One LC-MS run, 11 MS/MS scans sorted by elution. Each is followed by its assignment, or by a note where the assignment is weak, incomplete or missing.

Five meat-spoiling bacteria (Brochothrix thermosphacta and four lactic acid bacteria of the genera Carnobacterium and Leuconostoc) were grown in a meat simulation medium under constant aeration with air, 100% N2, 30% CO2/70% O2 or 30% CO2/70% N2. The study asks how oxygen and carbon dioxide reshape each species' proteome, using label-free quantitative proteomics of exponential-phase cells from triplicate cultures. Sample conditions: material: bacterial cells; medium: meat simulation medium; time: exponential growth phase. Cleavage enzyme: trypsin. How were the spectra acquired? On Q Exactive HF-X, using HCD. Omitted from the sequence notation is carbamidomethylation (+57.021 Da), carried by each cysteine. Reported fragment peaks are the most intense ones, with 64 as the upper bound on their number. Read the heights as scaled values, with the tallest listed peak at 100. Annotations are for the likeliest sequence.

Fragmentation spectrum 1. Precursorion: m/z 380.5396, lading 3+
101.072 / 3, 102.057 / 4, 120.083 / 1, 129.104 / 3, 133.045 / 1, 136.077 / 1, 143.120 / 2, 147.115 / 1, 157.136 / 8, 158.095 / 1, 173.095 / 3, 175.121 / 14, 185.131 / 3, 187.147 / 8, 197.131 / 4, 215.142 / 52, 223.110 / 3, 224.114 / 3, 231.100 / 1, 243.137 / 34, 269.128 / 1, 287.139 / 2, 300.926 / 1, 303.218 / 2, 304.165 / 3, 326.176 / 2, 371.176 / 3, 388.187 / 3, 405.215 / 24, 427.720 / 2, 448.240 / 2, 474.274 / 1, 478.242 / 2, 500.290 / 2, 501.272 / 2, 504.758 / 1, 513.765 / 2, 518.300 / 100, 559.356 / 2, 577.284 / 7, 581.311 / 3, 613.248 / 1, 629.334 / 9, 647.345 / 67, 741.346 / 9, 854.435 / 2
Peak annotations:
147.115	y1 +K
303.218	y2 +R
581.311	y4 +YD
741.346	y5 +C
371.176	y5++
854.435	y6 +I
427.720	y6++
478.242	y7++ +T
513.765	y8++ +A
185.131	b2 +LA
129.104	y1-H2O
504.758	y8-H2O++
157.136	a2
133.045	imm. C(cam)
136.077	imm. Y
Proposed sequence: LATICYDRK
Confidence: 90%
Not ruled out: n/a
Elemental formula: C49H82N14O15S | Monoisotopic mass: 1138.5805 Da | Matched intensity: 11% | Protein's organism: Carnobacterium maltaromaticum

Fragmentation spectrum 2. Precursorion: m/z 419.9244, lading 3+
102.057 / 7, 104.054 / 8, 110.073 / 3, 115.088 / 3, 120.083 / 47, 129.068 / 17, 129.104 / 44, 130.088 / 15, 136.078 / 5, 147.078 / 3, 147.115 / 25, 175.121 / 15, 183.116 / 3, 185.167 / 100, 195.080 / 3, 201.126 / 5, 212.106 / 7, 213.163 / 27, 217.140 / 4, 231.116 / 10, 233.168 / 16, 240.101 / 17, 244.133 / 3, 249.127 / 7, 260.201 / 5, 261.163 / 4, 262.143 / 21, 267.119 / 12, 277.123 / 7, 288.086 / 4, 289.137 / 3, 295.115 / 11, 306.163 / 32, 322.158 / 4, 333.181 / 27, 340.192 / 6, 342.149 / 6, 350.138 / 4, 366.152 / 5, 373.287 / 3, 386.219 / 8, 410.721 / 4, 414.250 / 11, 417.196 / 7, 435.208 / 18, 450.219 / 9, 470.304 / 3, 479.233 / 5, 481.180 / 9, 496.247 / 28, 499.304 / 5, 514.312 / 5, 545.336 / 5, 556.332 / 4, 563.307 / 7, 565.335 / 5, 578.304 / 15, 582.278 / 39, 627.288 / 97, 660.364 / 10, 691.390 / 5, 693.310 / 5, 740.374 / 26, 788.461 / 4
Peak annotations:
147.115	y1 +K
260.201	y2 +I
373.287	y3 +L
545.336	y5 +GD
660.364	y6 +D
788.461	y7 +K
565.335	y10++ +EVL
470.304	b4
556.332	b10++
129.104	y1-H2O
130.088	y1-NH3
386.219	y7-NH3++
340.192	b3-NH3
414.250	precursor-NH3+++
102.057	imm. E
Proposed sequence: KEVLKDGDLIK
Confidence: 90%
Not ruled out: n/a
Elemental formula: C56H100N14O18 | Monoisotopic mass: 1256.7340 Da | Matched intensity: 18%
Likely also present: VIMYADK (2+, m/z 420.23): b2 213.163, y2 262.143, y3 333.181, y4 496.247, y5 627.288, y6 740.374

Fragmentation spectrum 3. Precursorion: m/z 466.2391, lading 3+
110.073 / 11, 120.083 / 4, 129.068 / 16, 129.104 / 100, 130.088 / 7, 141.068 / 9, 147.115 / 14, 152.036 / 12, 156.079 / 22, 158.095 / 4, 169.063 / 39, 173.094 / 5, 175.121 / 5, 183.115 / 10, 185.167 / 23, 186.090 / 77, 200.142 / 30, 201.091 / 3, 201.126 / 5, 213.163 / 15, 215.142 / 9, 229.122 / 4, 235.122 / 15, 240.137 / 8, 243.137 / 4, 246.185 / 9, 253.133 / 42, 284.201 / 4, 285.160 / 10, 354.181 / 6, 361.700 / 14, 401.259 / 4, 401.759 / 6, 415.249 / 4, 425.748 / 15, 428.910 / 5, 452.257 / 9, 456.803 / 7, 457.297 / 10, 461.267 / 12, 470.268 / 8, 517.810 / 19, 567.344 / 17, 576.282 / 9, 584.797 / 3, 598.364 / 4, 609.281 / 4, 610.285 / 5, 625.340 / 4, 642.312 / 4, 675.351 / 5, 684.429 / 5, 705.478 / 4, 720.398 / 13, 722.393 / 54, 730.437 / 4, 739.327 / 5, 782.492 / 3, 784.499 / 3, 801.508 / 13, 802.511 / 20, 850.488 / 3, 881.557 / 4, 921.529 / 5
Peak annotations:
175.121	y1 +R
576.282	y5
675.351	y6 +V
584.797	y10++
642.312	y11++ +D
229.122	b2 +LD
158.095	y1-NH3
201.126	a2
110.073	imm. H
Proposed sequence: LDLENHVSQADR
Confidence: 90%
Not ruled out: n/a
Elemental formula: C57H93N19O22 | Monoisotopic mass: 1395.6743 Da | Matched intensity: 6% | Protein's organism: Carnobacterium maltaromaticum

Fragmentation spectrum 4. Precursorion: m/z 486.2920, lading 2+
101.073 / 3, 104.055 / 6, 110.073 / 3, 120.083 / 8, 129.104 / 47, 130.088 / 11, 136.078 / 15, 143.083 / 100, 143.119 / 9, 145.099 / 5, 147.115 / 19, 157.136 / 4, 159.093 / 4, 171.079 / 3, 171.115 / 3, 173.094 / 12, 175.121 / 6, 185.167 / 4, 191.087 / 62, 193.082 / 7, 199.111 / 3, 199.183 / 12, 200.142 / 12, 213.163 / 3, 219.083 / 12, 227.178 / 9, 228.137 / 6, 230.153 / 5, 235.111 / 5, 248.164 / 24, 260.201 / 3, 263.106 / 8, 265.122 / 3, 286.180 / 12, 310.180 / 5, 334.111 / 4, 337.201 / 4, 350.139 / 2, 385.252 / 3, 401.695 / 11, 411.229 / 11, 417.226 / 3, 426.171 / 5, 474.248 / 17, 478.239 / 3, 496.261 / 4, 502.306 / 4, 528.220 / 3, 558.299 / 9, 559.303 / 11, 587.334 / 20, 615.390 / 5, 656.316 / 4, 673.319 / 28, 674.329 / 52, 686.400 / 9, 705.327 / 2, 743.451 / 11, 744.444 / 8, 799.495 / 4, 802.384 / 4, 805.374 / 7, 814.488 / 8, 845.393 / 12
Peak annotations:
175.121	y1 +R
417.226	y5
474.248	y6 +G
587.334	y7 +L
686.400	y8 +V
799.495	y9 +L
173.094	b2 +TA
286.180	b3 +L
385.252	b4 +V
145.099	a2
Proposed sequence: TALVLGGGGAR
Confidence: 90%
Not ruled out: n/a
Elemental formula: C41H74N14O13 | Monoisotopic mass: 970.5560 Da | Matched intensity: 12%

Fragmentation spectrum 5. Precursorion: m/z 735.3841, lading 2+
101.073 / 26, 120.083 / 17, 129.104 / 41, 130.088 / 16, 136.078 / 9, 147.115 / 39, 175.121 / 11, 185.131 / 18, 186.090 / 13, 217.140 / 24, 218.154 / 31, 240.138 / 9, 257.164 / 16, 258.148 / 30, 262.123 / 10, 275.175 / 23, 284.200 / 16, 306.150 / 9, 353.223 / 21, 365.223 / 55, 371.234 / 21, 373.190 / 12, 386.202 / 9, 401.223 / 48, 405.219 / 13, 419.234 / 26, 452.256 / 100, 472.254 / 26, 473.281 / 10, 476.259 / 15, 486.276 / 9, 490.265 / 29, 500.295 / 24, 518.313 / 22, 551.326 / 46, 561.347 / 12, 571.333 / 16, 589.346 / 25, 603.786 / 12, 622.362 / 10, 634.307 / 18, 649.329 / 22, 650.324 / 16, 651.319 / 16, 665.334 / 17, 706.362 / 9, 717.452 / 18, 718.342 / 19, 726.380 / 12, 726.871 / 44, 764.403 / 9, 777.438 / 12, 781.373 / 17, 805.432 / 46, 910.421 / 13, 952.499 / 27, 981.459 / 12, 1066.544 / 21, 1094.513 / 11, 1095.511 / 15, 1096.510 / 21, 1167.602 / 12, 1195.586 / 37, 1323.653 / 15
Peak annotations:
147.115	y1 +K
275.175	y2 +Q
665.334	y5 +FNE
764.403	y6 +V
373.190	b3 +RSE
486.276	b4 +I
706.362	b6 +YG
805.432	b7 +V
952.499	b8 +F
1066.544	b9 +N
1195.586	b10 +E
1323.653	b11 +Q
129.104	y1-H2O
130.088	y1-NH3
257.164	y2-H2O
258.148	y2-NH3
777.438	a7
1167.602	a10
726.380	precursor-H2O++
726.871	precursor-NH3++
101.073	imm. Q
120.083	imm. F
136.078	imm. Y
Proposed sequence: RSEIYGVFNEQK
Confidence: 99%
Not ruled out: n/a
Elemental formula: C65H100N18O21 | Monoisotopic mass: 1468.7310 Da | Matched intensity: 36% | Protein's organism: Carnobacterium maltaromaticum

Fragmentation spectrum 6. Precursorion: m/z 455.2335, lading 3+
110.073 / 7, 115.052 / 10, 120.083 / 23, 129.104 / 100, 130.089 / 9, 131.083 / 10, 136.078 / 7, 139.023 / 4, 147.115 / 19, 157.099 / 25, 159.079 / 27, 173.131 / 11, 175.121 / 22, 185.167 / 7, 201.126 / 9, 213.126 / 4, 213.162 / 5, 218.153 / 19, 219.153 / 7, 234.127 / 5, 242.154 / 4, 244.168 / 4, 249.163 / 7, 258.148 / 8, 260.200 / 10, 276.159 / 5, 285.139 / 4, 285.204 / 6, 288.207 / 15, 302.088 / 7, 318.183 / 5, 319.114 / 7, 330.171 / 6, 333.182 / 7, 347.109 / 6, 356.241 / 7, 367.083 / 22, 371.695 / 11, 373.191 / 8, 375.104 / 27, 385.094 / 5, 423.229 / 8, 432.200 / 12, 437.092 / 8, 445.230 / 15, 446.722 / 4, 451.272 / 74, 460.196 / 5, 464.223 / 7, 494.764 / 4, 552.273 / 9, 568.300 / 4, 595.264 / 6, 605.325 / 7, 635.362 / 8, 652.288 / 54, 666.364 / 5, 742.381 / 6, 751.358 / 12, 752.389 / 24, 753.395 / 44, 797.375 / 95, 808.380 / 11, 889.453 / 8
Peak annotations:
147.115	y1 +K
260.200	y2 +L
605.325	y5 +DTE
742.381	y6 +H
371.695	y6++
889.453	y7 +F
445.230	y7++
494.764	y8++ +V
568.300	y9++ +F
115.052	b2 +GG
129.104	y1-H2O
130.089	y1-NH3
110.073	imm. H
120.083	imm. F
Proposed sequence: GGNFVFHDTELK
Confidence: 90%
Not ruled out: n/a
Elemental formula: C62H90N16O19 | Monoisotopic mass: 1362.6568 Da | Matched intensity: 25% | Protein's organism: Carnobacterium maltaromaticum

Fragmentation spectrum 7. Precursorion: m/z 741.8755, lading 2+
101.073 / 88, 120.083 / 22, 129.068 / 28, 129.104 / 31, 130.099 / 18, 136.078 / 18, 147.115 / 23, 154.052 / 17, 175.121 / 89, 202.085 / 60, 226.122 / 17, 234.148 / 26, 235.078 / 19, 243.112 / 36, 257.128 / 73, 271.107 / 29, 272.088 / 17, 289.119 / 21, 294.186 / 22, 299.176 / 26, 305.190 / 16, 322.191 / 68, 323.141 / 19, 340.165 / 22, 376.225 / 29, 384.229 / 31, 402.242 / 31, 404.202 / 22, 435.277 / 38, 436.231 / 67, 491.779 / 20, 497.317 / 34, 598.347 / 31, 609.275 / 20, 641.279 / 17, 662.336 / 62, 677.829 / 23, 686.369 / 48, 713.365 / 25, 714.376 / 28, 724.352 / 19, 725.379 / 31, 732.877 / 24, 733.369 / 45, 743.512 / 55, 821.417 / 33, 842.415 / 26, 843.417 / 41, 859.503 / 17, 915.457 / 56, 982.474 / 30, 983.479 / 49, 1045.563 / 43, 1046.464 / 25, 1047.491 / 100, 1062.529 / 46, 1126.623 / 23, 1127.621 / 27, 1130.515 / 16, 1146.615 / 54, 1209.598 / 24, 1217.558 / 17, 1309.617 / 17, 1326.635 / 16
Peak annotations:
175.121	y1 +R
662.336	y6
713.365	y13++
129.068	b2 +GA
257.128	b3 +Q
404.202	b4 +F
821.417	b8
915.457	y9-NH3
1062.529	y10-NH3
1209.598	y11-NH3
101.073	a2
733.369	precursor-NH3++
120.083	imm. F
Proposed sequence: GAQFFGGRPEFGGR
Confidence: 90%
Not ruled out: n/a
Elemental formula: C67H95N21O18 | Monoisotopic mass: 1481.7164 Da | Matched intensity: 28% | Protein's organism: Carnobacterium maltaromaticum
Likely also present: SNSM(+15.99)GM(+15.99)EDYIFR (2+, m/z 741.32): b2 202.085, b3 289.119, y2 322.191, y3 435.277, y4 598.347, y6 842.415

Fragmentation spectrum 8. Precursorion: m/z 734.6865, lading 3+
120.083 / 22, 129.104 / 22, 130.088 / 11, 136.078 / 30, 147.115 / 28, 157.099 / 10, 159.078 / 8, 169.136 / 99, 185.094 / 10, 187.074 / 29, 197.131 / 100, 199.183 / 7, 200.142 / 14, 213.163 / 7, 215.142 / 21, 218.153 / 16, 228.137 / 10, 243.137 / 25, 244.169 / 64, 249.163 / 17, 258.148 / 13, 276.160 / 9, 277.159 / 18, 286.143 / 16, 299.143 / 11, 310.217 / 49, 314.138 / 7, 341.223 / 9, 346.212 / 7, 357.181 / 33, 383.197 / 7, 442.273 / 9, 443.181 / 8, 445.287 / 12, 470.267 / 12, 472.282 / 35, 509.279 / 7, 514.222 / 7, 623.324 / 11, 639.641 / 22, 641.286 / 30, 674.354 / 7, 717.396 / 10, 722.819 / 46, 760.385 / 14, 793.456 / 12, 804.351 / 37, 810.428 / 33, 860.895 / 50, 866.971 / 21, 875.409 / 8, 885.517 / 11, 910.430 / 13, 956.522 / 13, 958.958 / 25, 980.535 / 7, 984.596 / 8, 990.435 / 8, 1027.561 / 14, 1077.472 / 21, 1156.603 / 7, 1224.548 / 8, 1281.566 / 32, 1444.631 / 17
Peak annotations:
147.115	y1 +K
218.153	y2 +A
346.212	y3 +Q
509.279	y4 +Y
623.324	y5 +N
760.385	y6 +H
875.409	y7 +D
990.435	y8 +D
1077.472	y9 +S
1224.548	y10 +F
1281.566	y11 +G
641.286	y11++
1444.631	y12 +Y
722.819	y12++
804.351	y13++ +Y
860.895	y14++ +L
910.430	y15++ +V
958.958	y16++ +P
639.641	y16+++
187.074	b2 +AD
286.143	b3 +V
383.197	b4 +P
129.104	y1-H2O
130.088	y1-NH3
200.142	y2-H2O
159.078	a2
258.148	a3
310.217	internal-PVL
120.083	imm. F
136.078	imm. Y
Proposed sequence: ADVPVLYYGFSDDHNYQAK
Confidence: 99%
Not ruled out: n/a
Elemental formula: C101H140N24O32 | Monoisotopic mass: 2201.0065 Da | Matched intensity: 48% | Protein's organism: Carnobacterium maltaromaticum
Likely also present: SPEEAYAYLEAVK (2+, m/z 735.37): b2 185.094, b3 314.138, b4 443.181, b5 514.222, y7 793.456, y8 956.522, y9 1027.561, y10 1156.603

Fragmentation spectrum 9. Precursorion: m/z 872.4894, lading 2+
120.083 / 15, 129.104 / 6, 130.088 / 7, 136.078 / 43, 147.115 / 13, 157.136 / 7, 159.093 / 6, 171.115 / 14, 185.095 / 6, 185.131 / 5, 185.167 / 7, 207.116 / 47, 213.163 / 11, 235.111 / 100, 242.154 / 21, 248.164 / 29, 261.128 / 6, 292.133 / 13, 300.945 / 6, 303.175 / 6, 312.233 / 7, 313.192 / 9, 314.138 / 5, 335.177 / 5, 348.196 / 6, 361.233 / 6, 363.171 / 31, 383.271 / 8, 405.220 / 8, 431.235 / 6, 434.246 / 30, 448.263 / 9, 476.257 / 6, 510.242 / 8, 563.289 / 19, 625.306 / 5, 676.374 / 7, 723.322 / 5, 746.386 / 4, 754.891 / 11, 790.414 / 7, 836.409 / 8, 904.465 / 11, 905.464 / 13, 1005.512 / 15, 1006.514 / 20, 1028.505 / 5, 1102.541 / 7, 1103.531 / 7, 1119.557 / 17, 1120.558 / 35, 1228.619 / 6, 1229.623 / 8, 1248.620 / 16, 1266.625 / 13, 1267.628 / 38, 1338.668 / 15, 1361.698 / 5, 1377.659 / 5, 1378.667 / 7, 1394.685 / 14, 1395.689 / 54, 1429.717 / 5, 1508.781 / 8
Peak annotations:
147.115	y1 +K
723.322	y7
836.409	y8 +L
1248.620	y13
1361.698	y14 +L
213.163	b2 +IV
312.233	b3 +V
383.271	b4 +A
129.104	y1-H2O
130.088	y1-NH3
185.167	a2
Proposed sequence: IVVALGGNAILSTDASDK
Confidence: 90%
Not ruled out: n/a
Elemental formula: C75H130N20O27 | Monoisotopic mass: 1742.9414 Da | Matched intensity: 10% | Protein's organism: Carnobacterium maltaromaticum
Likely also present: YAIGAFNTNNLEWTK (2+, m/z 871.44): b2 235.111, y2 248.164, b3 348.196, b4 405.220, y3 434.246, b5 476.257, y4 563.289, y5 676.374, y6 790.414, y7 904.465, y8 1005.512, y9 1119.557, y10 1266.625, y12 1394.685

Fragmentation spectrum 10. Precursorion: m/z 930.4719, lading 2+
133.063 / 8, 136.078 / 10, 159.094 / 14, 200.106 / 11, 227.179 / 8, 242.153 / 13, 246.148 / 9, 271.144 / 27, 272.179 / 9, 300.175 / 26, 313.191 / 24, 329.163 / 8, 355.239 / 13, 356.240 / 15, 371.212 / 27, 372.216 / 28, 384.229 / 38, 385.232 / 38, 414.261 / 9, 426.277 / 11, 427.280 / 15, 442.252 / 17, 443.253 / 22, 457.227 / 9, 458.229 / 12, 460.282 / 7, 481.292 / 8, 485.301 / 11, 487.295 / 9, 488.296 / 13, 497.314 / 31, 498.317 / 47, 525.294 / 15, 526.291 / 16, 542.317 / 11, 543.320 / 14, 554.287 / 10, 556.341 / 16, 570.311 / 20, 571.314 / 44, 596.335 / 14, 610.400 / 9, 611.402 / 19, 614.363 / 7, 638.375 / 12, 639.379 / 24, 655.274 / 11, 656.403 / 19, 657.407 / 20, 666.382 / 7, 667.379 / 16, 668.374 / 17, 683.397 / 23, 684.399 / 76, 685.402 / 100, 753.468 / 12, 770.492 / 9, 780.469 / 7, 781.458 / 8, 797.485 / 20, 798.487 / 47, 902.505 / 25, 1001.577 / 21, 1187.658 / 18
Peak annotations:
902.505	y9
1001.577	y10 +V
1187.658	y11 +W
655.274	b7-H2O
159.094	imm. W
Proposed sequence: EAGETNAWVSGQIEGALK
Confidence: 60%
Not ruled out: n/a

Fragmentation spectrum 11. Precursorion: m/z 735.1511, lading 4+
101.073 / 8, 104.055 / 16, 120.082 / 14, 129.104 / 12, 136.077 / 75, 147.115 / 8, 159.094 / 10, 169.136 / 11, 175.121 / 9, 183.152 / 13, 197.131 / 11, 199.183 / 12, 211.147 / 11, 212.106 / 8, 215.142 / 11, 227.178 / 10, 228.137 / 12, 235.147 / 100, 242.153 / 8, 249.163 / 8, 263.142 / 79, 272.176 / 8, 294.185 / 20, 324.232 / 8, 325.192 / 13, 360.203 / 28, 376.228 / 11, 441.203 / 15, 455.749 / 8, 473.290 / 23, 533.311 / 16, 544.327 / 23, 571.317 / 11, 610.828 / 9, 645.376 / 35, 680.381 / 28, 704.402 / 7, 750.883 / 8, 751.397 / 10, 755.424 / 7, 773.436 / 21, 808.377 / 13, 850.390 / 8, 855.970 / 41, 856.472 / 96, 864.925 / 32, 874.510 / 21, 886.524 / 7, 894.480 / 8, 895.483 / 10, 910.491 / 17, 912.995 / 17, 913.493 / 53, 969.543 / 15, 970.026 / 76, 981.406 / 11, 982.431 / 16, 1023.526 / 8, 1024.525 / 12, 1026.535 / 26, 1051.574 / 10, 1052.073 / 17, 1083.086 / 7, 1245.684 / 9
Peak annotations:
175.121	y1 +R
360.203	y3 +GQ
473.290	y4 +L
544.327	y5 +A
645.376	y6 +T
773.436	y7 +Q
886.524	y8 +L
808.377	b15++
864.925	b16++ +L
1026.535	b19++ +PLI
1083.086	b20++ +L
755.424	y7-H2O
101.073	imm. Q
Proposed sequence: LDGTIGEDHNPESHLLPLILQTALGQR
Confidence: 90%
Not ruled out: n/a
Elemental formula: C128H209N37O42 | Monoisotopic mass: 2936.5356 Da | Matched intensity: 19% | Protein's organism: Carnobacterium maltaromaticum